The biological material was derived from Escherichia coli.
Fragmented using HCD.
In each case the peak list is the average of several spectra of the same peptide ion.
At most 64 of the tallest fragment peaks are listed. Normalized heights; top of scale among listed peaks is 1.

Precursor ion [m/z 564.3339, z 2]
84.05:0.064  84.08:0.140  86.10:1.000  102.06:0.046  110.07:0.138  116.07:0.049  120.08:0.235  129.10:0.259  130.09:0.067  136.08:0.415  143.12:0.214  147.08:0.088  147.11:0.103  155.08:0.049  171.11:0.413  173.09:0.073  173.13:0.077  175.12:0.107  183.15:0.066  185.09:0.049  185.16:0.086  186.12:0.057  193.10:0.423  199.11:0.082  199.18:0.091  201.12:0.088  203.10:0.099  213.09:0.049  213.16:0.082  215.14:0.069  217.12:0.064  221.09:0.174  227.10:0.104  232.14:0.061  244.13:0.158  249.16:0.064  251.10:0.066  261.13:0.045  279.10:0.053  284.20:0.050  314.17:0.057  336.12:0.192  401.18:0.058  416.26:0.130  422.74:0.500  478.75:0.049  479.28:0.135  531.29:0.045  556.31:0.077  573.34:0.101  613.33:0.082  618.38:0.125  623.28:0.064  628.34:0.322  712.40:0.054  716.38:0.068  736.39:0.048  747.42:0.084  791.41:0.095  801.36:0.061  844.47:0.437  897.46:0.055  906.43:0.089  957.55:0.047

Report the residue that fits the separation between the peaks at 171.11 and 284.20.
Here the gap is 113.09, a match for leucine or isoleucine (L/I) with its residue mass of 113.08.

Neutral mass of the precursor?
1126.653 Da, which is the difference m/z − 1.00728 multiplied by 2.

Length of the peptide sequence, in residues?
A total of 10 residues.

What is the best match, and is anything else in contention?
* AVLPEMIARK 99%

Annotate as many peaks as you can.
147.11 → y1
618.38 → y5
747.42 → y6
844.47 → y7
422.74 → y7(2+)
957.55 → y8
479.28 → y8(2+)
171.11 → b2
284.20 → b3
129.10 → y1-18
130.09 → y1-17
143.12 → a2
84.05 → Imm-E-18
84.08 → Imm-K-17
86.10 → Imm-L/I
102.06 → Imm-E

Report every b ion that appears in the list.
b2 and b3.

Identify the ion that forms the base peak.
Assignment for m/z 86.10: Imm-L/I, i.e. the immonium ion of leucine or isoleucine.

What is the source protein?
Oxidoreductase UcpA (ucpA, P37440), residues 123 to 132.

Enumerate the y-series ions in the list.
y1, y5, y6, y7 and y8.